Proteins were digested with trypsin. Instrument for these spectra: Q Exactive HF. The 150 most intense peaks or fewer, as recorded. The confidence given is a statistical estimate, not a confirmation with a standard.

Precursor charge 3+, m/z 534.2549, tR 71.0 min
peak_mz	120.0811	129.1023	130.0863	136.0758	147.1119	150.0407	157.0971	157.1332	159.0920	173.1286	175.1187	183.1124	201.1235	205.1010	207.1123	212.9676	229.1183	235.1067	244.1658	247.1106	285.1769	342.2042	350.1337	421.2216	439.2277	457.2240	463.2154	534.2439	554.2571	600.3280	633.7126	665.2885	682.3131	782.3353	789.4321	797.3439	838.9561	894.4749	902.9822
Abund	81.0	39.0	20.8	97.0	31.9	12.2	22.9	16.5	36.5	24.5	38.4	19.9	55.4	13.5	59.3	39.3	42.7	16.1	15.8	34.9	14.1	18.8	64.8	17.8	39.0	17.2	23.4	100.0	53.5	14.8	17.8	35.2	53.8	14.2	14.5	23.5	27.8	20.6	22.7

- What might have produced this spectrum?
  AYDLLDIDQDTYR (99%)

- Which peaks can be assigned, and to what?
  - imm. Y, 136.0758
- y1, 175.1187
- int DL-CO, 201.1235
- a2, 207.1123
- int DL, 229.1183
- b2, 235.1067
- int DLL, 342.2042
- b3, 350.1337
- y3-H2O, 421.2216
- y3, 439.2277
- b4, 463.2154
- y4, 554.2571
- y5-NH3, 665.2885
- y5, 682.3131
- y6, 797.3439

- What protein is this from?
  Syntaxin-binding protein 1 (STXBP2, F1MHC2), residues 253 to 265.

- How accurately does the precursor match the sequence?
  m/z (calc) = 534.2545; error = +0.8 ppm.

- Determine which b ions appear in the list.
  b2, b3 and b4.